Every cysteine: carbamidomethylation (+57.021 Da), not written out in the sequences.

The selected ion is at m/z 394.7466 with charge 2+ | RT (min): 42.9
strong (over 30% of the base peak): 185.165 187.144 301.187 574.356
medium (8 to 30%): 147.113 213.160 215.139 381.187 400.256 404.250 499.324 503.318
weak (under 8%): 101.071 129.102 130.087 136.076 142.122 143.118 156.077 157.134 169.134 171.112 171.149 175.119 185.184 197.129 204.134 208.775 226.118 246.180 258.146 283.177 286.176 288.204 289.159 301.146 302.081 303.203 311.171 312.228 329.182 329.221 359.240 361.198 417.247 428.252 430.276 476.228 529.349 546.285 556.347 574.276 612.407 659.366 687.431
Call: TLAVTGVK
Assignment confidence: 99%
Modifications: none
Matched intensity: 46%
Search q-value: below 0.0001
Order not shown by the fragments: T1-L2
Assigned peaks:
129.102  y1-H2O
130.087  y1-NH3
143.118  int(AV-CO)
147.113  y1
171.112  int(AV)
187.144  a2
197.129  b2-H2O
215.139  b2
246.180  y2
258.146  int(VTG)
286.176  b3
303.203  y3
329.182  int(AVTG)
404.250  y4
503.318  y5
556.347  y6-H2O
574.356  y6

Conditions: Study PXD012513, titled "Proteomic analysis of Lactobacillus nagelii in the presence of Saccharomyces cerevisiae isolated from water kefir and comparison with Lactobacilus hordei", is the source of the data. Conditions of this sample: organism: Liquorilactobacillus hordei; strain: TMW 1.1822; material: whole culture cells; treatment: none (single culture); time: 10 hour; medium: water kefir medium. The digesting enzyme was trypsin. How were the spectra acquired? On Q Exactive HF, using HCD.